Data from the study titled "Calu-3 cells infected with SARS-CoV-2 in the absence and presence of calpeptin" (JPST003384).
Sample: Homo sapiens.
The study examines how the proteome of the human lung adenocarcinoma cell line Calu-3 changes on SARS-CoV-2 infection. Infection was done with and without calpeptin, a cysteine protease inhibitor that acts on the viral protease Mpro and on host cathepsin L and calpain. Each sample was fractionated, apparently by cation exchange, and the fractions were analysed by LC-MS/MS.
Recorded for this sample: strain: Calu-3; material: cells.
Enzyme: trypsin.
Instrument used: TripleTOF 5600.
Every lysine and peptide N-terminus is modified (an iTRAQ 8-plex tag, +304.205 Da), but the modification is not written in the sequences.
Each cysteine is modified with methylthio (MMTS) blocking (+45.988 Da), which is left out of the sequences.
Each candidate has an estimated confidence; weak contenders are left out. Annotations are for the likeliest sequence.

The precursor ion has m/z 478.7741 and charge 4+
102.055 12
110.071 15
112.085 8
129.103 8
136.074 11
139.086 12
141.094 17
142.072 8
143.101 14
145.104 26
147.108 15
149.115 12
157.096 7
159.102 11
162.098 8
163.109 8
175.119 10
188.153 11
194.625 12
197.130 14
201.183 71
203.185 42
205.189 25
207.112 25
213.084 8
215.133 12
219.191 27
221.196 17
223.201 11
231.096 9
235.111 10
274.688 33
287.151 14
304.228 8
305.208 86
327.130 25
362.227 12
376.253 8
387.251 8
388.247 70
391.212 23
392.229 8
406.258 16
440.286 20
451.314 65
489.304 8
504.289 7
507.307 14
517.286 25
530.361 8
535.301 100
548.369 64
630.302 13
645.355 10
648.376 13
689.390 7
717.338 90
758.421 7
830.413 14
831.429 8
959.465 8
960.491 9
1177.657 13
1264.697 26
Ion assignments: b2 at 535.301 | y1 at 451.314 | y2 at 548.369 | y2^2 at 274.688 | y8 at 1264.697 | int. PND at 327.130 | b2-18 at 517.286 | b1 at 406.258 | a2 at 507.307 | y7 at 1177.657 | imm. E at 102.055 | imm. R-17 at 112.085 | y2-18 at 530.361 | int. ISFR at 504.289 | y9^2 at 689.390
Potential peptides:
1. TEISFRPNDPK (0.99)
PTMs: only the fixed ones
Explained intensity: 32%
Cleavages seen: 6 of 10
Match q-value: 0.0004
Source protein: Sodium/potassium-transporting ATPase subunit beta-1 (ATP1B1, P05026)
Position in protein: 86-96